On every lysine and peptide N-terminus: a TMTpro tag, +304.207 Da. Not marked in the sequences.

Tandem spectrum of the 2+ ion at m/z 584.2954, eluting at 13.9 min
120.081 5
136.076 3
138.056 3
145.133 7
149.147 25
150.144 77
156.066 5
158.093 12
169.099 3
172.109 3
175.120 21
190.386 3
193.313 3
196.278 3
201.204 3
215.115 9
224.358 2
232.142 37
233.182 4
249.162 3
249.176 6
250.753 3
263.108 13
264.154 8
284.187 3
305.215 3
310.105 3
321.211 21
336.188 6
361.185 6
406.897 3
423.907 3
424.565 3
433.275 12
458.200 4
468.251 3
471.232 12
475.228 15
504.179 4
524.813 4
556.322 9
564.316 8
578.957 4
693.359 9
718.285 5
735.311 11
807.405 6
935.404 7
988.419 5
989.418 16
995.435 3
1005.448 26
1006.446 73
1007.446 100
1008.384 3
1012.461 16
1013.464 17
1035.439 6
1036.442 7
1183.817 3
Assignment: QMENEGR
Reliability: very high
Other candidates: -
Calculated monoisotopic mass: 1166.5675 Da | Precursor error: +7.5 ppm | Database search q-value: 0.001 | Organism: Mus musculus | Precursor neutral mass: 1166.576 Da
Ions assigned:
y1 175.12
y2 232.14
y3 361.19
y4 475.23
y6 735.31
b1 433.28
b2 564.32
b3 693.36
b4 807.41
y1-NH3 158.09
y2-NH3 215.12
y4-NH3 458.20
y6-NH3 718.29
int(MENE) 504.18
whole tag 305.22

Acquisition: Material from Mus musculus was analysed. The study examines how protein solubility changes in the mouse hippocampus during aging, profiling soluble and insoluble protein fractions. Samples from different ages and fractions were labelled with 18-plex TMT, pooled, and fractionated by basic pH reverse phase chromatography, so each run holds all conditions. Conditions of this sample: run type: fraction series; material: hippocampus; fraction: 14. Protease used: trypsin. The spectra come from Orbitrap Exploris 480, and fragmentation was by HCD.